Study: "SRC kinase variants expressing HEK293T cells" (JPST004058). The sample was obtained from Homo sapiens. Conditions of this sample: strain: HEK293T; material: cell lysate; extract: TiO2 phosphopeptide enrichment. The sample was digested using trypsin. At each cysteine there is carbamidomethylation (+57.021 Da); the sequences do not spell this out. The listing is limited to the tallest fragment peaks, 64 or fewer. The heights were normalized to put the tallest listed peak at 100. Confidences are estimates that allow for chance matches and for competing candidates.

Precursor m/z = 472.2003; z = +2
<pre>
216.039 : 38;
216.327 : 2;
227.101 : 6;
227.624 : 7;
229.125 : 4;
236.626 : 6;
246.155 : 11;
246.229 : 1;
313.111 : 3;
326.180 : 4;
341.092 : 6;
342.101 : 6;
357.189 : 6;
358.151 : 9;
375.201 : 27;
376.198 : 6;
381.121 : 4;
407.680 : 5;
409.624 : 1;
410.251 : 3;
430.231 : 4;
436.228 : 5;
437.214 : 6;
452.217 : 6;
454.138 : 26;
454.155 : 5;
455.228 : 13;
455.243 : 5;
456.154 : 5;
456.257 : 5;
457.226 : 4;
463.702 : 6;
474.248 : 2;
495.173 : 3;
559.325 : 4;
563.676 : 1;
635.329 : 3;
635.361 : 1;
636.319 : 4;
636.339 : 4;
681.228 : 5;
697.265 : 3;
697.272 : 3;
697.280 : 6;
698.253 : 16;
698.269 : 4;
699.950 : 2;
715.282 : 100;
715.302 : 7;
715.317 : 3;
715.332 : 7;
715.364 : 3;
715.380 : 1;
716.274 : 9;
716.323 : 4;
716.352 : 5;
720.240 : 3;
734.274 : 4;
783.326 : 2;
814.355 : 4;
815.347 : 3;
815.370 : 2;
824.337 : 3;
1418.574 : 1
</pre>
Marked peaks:
246.155  y2 +AR
375.201  y3 +E
236.626  y4++ +P
715.282  y5 +Y[Phospho]
358.151  y5++
814.355  y6 +V
407.680  y6++
698.253  b5
357.189  y3-H2O
455.228  y4-NH3
227.624  y4-H2O++
697.272  y5-H2O
454.138  b3-H2O
341.092  internal-Y[Phospho]P
Likeliest peptide: EVY[Phospho]PEAR
Assignment confidence: confident
Competing matches: none in contention
Monoisotopic mass: 942.3848 Da
Error: +1.3 ppm
Matched intensity: 51%
Bond coverage: 5 of 6
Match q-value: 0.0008
Residues whose order the peaks leave open: A6-R7